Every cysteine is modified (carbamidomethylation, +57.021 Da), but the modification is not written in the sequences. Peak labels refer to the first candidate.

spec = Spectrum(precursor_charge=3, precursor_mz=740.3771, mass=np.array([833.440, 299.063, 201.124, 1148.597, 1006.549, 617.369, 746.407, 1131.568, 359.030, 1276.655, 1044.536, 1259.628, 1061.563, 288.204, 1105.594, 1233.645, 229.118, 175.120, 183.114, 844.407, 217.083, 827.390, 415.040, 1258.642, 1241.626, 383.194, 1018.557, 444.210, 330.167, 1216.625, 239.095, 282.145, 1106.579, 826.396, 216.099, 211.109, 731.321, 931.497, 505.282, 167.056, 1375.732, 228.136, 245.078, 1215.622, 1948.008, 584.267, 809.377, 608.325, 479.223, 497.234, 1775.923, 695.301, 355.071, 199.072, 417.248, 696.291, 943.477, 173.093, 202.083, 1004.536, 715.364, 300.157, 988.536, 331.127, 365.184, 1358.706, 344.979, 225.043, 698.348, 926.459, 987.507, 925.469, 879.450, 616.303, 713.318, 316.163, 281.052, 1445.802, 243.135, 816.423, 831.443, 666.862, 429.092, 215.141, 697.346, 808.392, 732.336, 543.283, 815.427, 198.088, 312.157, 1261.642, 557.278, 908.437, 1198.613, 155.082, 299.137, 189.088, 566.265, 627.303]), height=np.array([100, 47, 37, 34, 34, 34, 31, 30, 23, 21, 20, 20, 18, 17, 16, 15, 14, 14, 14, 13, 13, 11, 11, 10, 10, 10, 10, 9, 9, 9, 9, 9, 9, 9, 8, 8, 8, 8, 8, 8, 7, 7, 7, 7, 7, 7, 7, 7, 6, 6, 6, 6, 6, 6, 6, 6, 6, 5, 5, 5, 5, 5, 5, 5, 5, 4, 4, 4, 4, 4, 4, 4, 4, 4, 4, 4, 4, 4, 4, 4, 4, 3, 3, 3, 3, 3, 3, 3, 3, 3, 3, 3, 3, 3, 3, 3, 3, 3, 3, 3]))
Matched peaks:
  155.082 internal-AT-H2O
  173.093 internal-AT
  175.120 y1
  189.088 internal-SE-CO
  198.088 internal-TN-H2O
  199.072 internal-SE-H2O
  201.124 a2
  202.083 internal-NS
  211.109 b2-H2O
  215.141 internal-EL-CO
  216.099 internal-TN
  217.083 internal-SE
  228.136 internal-VQ
  229.118 b2
  243.135 internal-EL
  282.145 b3-H2O
  288.204 y2
  300.157 b3
  312.157 internal-SEL-H2O
  316.163 internal-SGK[Carbamyl]
  330.167 internal-SEL
  331.127 internal-NSE
  383.194 b4-H2O
  417.248 y3
  444.210 internal-NSEL
  497.234 b5-H2O
  584.267 b6-H2O
  617.369 y5
  713.318 b7-H2O
  731.321 b7
  746.407 y6
  815.427 y7-H2O
  826.396 b8-H2O
  833.440 y7
  844.407 b8
  925.469 b9-H2O
  926.459 b9-NH3
  943.477 b9
  987.507 y8-NH3
  1004.536 y8
  1044.536 y9-NH3
  1061.563 y9
  1131.568 y10-NH3
  1148.597 y10
  1258.642 y11-H2O
  1259.628 y11-NH3
  1276.655 y11
  1358.706 y12-NH3
  1375.732 y12
Proposed sequence: EVATNSELVQSGK[Carbamyl]SEISELR
Probability correct: 90%
Molecular formula: C91H155N27O37 | Precursor mass error: +0.8 ppm | Intensity explained: 61% | Bonds covered: 14 of 19 | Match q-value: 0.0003

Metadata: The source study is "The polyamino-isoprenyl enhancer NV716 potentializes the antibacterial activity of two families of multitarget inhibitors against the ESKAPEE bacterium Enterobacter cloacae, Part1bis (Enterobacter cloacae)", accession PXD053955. Organism(s): Enterobacter cloacae. Recorded for this sample: strain: ATCC 23355; material: cell lysate; extract: streptavidin enrichment of click-labelled proteins. Enzyme used for proteolysis: trypsin. Acquisition instrument: Q Exactive Plus. Fragment peaks have been charge-reduced to 1+ wherever their charge could be determined.